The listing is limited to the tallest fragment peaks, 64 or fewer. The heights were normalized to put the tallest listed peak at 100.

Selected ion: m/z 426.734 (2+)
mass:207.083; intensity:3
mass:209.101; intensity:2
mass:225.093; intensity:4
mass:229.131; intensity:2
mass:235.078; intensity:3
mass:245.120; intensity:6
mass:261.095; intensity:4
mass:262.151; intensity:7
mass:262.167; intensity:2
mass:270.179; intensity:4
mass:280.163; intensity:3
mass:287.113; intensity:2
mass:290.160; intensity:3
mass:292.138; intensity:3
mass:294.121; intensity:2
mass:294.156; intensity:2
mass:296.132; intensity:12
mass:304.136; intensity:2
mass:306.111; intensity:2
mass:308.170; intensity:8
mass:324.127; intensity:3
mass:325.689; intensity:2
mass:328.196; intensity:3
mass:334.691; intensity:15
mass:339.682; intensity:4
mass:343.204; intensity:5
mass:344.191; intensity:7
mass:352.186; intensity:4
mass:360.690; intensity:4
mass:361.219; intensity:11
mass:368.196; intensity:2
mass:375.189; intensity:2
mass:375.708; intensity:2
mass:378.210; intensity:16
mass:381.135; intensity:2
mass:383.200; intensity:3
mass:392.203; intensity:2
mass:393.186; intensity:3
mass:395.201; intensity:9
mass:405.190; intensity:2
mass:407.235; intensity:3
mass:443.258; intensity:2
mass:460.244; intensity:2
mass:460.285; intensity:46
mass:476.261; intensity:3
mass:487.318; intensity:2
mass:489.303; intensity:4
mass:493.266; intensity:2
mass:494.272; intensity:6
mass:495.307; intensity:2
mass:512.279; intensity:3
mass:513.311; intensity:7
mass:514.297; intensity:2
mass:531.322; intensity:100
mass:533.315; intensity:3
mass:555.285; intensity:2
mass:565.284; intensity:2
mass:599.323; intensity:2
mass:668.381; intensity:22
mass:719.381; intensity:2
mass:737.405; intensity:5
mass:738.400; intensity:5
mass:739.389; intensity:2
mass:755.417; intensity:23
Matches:
1. PSHAVVSR [very strong, 99%]
Mods: none
Monoisotopic mass: 851.4613 Da
Share of listed intensity explained: 76%
Bonds covered: 7 of 7
Protein match: Lactotransferrin (Ltf, P08071)
Species: Mus musculus
Measured neutral mass: 851.453 Da
Peptide ends: one end was not made by the enzyme
Explained peaks: 209.101 [int HA] | 245.120 [y2-NH3] | 262.151 [y2] | 270.179 [int AVV] | 294.156 [a3] | 296.132 [int SHA] | 304.136 [b3-H2O] | 308.170 [int HAV] | 325.689 [y6-H2O^2+] | 334.691 [y6^2+] | 339.682 [b7^2+] | 343.204 [y3-H2O] | 344.191 [y3-NH3] | 361.219 [y3] | 378.210 [y7^2+] | 393.186 [b4] | 395.201 [int SHAV] | 407.235 [int HAVV] | 443.258 [y4-NH3] | 460.285 [y4] | 513.311 [y5-H2O] | 514.297 [y5-NH3] | 531.322 [y5] | 668.381 [y6] | 737.405 [y7-H2O] | 755.417 [y7]

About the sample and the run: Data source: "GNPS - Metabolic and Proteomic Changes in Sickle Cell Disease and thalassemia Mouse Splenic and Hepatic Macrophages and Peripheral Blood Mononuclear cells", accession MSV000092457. Sample from Mus musculus. Experimental condition: material: spleen macrophages; health: beta-thalassemia; genotype: Hbbth3/+ (heterozygous beta1/beta2 globin deletion). The proteins had been digested by trypsin. Instrument: timsTOF Pro 2.